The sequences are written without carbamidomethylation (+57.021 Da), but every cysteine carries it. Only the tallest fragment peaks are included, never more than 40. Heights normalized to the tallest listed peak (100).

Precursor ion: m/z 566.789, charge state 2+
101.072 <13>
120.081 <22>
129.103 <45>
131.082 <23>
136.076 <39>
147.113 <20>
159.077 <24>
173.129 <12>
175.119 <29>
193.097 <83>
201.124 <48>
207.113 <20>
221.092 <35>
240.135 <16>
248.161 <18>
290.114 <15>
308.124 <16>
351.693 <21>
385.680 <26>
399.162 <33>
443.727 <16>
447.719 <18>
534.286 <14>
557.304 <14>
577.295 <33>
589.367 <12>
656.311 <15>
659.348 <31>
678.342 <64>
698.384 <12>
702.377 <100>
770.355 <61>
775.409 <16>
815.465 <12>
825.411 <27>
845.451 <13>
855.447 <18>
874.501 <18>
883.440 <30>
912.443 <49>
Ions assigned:
m/z 147.113: y1
m/z 698.384: y6
m/z 845.451: y7
m/z 159.077: b2
m/z 129.103: y1-18
m/z 131.082: a2
m/z 120.081: immonium F
Top candidate: SAEFSIHDVK
Reliability: 90%
Modified residues: none
Chemical formula: C50H77N13O17
Intensity explained: 14%
Bonds covered: 4 of 9
Neutral mass: 1131.563 Da
Order not fixed by the main ion series: S1-A2, S5-V9
Looks chimeric with: GYSFTTTAER, charge 2, m/z 566.77; its peaks: y1 175.119, b2 221.092, b3 308.124, y5 577.295, y6 678.342, y7 825.411, y8 912.443

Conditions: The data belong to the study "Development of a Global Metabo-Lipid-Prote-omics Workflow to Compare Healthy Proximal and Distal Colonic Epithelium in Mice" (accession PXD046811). The sample comes from Mus musculus. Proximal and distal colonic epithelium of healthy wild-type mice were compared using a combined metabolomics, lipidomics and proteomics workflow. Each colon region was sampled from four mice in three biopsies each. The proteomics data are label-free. Conditions of this sample: genotype: wild type; health: healthy. Proteolysis was carried out with trypsin. Instrument used: Q Exactive HF-X. Fragmentation used: HCD.